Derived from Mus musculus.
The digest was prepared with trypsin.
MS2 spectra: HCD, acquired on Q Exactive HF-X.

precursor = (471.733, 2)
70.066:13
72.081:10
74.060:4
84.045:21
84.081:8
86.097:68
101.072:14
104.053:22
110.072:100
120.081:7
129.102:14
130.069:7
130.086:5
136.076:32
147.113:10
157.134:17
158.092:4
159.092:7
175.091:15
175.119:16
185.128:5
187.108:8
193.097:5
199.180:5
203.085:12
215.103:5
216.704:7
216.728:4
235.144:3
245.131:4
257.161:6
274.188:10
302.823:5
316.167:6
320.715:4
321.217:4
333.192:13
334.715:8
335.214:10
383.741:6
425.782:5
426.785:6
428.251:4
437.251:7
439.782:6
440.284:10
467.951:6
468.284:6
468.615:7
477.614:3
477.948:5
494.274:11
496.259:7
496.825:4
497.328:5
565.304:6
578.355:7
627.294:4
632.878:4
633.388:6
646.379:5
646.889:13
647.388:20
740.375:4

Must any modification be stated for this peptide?
No modification to report.

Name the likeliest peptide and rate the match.
MAIMYWK
Estimated probability: 99%

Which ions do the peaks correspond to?
147.113 y1, 333.192 y2, 496.259 y3, 627.294 y4, 740.375 y5, 203.085 b2, 316.167 b3, 129.102 y1-18, 130.086 y1-17, 175.091 a2, 84.081 imm. K-17, 86.097 imm. L/I, 104.053 imm. M, 136.076 imm. Y, 159.092 imm. W